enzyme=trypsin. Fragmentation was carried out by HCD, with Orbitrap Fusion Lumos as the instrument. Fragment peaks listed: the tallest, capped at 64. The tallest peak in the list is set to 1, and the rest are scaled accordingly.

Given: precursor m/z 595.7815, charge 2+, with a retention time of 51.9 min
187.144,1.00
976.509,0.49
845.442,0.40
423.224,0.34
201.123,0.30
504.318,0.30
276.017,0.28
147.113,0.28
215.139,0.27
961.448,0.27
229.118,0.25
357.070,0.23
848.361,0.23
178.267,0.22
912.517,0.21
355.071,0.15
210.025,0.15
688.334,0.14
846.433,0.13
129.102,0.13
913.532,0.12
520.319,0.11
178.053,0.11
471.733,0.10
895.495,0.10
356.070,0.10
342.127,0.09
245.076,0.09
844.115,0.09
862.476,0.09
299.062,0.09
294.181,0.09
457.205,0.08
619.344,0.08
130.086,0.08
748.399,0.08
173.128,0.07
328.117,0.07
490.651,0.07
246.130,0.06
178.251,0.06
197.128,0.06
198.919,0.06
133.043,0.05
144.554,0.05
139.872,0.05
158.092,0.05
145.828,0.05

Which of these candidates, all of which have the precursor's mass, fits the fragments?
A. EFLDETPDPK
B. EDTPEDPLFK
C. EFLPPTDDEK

Option B, EDTPEDPLFK. Matched b and y ion counts: 1 for A, 7 for B and 1 for C.

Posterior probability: 0.99
Fragment ions: y1-H2O (129.102), y1-NH3 (130.086), y1 (147.113), b2 (245.076), y2 (294.181), b3-H2O (328.117), internal-PED (342.127), y7^2 (423.224), y4 (504.318), y5 (619.344), y7 (845.442)